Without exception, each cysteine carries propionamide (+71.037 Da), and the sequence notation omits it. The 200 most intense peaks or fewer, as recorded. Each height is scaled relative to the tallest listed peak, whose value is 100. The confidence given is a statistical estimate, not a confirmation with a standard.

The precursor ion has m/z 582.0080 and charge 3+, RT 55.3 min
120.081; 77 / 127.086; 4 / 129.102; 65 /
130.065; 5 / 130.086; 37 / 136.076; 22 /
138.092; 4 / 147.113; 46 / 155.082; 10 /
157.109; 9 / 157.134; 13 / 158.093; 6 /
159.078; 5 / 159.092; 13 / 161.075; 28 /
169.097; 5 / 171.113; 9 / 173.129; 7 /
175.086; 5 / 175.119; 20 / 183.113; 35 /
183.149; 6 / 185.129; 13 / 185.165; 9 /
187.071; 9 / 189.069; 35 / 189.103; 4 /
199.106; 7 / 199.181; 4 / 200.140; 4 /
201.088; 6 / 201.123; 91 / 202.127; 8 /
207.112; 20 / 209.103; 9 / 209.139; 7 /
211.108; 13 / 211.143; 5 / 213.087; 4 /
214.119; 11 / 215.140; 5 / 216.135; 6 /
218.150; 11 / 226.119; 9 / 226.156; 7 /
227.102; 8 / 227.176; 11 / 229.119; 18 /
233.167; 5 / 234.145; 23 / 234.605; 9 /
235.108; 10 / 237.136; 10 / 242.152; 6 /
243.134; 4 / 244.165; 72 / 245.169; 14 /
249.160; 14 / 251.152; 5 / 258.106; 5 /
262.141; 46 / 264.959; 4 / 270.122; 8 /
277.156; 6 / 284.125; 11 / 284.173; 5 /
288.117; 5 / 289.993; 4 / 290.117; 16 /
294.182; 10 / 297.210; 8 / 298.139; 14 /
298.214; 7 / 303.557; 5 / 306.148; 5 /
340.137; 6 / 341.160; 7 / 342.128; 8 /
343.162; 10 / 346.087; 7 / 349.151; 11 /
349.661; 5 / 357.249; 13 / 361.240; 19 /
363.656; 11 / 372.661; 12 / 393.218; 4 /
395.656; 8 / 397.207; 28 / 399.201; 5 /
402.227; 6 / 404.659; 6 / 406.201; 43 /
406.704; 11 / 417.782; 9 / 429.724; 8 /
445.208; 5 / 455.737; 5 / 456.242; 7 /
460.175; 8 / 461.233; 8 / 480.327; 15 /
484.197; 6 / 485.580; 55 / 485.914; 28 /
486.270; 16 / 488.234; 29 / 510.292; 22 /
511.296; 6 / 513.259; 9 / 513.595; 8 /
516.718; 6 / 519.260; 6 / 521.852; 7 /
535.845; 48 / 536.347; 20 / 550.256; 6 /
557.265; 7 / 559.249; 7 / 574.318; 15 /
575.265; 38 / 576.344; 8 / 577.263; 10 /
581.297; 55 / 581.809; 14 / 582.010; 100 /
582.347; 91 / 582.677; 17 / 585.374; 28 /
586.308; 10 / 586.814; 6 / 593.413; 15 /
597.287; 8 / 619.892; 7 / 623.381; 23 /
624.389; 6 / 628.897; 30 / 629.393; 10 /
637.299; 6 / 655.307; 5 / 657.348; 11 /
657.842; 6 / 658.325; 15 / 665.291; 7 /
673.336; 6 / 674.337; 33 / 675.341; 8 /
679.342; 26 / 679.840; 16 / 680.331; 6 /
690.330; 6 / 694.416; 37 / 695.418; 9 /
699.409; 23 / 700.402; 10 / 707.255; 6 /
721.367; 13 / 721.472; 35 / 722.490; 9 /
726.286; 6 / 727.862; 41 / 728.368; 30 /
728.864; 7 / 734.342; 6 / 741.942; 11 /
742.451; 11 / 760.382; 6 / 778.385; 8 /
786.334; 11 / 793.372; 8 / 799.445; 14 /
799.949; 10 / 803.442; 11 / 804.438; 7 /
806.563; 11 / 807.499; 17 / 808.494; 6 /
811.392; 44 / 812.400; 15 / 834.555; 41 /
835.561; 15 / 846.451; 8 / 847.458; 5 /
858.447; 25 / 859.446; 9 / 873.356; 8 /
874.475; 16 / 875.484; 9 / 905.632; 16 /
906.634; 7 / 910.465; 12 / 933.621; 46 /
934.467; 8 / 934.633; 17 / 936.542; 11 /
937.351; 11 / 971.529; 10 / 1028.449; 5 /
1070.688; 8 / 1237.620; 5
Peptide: not identified
Precursor neutral mass: 1743.002 Da

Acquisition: Sample source (organism): Bos taurus. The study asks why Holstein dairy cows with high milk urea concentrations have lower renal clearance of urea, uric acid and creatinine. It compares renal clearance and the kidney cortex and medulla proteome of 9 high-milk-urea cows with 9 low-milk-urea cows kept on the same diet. The sample: strain: German Holstein; material: kidney cortex and medulla; medium: total mixed ration, 15% crude protein. Protease used: trypsin. Instrument = Q Exactive HF.